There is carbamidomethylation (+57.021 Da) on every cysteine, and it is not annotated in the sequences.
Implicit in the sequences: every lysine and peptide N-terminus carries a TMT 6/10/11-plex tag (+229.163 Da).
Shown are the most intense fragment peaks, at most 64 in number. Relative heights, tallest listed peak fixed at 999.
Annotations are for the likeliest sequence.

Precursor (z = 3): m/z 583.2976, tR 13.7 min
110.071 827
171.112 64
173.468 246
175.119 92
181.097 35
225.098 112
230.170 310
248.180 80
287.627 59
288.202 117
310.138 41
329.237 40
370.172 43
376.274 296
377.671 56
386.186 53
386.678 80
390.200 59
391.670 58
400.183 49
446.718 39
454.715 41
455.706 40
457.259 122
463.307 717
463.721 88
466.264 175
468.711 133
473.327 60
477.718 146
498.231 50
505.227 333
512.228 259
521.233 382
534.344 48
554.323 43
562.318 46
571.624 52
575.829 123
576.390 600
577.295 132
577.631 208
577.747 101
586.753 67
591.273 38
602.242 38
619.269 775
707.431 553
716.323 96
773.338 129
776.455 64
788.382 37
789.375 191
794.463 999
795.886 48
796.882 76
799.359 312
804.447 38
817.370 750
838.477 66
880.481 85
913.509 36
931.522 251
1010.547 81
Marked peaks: 376.274 = y(1), 463.307 = y(2), 576.390 = y(3), 707.431 = y(4), 794.463 = y(5), 931.522 = y(6), 466.264 = y(6)^2+, 390.200 = b(1), 505.227 = b(2), 619.269 = b(3), 716.323 = b(4), 817.370 = b(5), 477.718 = b(6)^2+, 521.233 = b(7)^2+, 586.753 = b(8)^2+, 776.455 = y(5)-18, 913.509 = y(6)-18, 457.259 = y(6)-18^2+, 602.242 = b(3)-17, 799.359 = b(5)-18, 468.711 = b(6)-18^2+, 512.228 = b(7)-18^2+, 577.747 = b(8)-18^2+, 591.273 = a(3), 789.375 = a(5), 577.295 = precursor-18^3+, 225.098 = int. HS, 110.071 = immonium H, 230.170 = intact tag, 577.631 = precursor-18^3+ iso1
Assignment: CDNPTHSMLSK
Reliability: near certain
Other candidates: -
Modified residues: only the fixed ones | Molecular formula: C67[13C]8H124N18[15N]2O23S2 | Calculated monoisotopic mass: 1746.8799 Da | Intensity explained: 80% | Bonds covered: 10 of 10 | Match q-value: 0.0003 | Neutral mass: 1746.871 Da

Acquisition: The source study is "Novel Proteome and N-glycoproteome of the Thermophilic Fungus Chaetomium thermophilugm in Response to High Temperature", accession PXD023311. The analysed material came from Thermochaetoides thermophila. Conditions of this sample: strain: CGMCC 3.17990; material: mycelium; medium: CCM medium; time: 3 days growth; temperature: 30, 50 and 55 °C mixed in one TMT set; fraction: 4. Digestion was done with trypsin. Mass spectrometer: Q Exactive Plus. Fragmentation method: HCD.